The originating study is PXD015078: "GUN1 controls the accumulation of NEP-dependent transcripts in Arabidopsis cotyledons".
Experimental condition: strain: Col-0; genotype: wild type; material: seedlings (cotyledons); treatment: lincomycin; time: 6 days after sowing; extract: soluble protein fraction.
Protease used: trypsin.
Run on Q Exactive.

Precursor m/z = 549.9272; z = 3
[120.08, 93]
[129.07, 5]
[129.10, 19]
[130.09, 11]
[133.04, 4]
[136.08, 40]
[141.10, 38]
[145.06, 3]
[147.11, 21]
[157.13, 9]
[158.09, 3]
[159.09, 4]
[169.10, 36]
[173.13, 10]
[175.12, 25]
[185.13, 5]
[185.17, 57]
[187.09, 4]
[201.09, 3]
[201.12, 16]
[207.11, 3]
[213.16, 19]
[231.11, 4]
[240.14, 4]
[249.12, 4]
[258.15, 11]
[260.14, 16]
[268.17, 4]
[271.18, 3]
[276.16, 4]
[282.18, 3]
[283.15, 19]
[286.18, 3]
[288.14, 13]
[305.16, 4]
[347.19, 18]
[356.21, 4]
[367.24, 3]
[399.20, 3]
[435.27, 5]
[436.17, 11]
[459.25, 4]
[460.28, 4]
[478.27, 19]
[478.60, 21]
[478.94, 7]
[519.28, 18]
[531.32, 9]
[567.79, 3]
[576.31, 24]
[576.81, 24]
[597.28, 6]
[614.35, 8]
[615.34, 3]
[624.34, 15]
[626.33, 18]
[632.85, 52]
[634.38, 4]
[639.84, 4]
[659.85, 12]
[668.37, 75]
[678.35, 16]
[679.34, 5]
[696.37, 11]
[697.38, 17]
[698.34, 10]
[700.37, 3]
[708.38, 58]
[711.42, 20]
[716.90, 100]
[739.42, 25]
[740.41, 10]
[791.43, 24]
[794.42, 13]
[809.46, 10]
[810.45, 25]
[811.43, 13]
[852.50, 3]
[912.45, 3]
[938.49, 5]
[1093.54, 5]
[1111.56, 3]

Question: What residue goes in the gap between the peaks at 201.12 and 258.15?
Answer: The gap equals 57.03 and corresponds to glycine (G), which has a residue mass of 57.02.

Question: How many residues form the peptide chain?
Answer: The peptide has 15 residues.

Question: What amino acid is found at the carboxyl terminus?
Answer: K, lysine.

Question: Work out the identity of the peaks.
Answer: 147.11 -> y1 +K | 276.16 -> y2 +E | 347.19 -> y3 +A | 460.28 -> y4 +I | 531.32 -> y5 +A | 678.35 -> y6 +M(+15.99) | 912.45 -> y8 +SF | 201.12 -> b2 +LS | 258.15 -> b3 +G | 129.10 -> y1-H2O | 130.09 -> y1-NH3 | 614.35 -> y6-CH4SO | 240.14 -> b3-H2O | 173.13 -> a2 | 120.08 -> imm F

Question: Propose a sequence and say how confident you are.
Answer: LSGSEFDSFM(+15.99)AIAEK (prob. 0.99)

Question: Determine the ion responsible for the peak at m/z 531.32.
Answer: The ion at m/z 531.32 is y5, corresponding to the last 5 residues (AIAEK), charge 1+.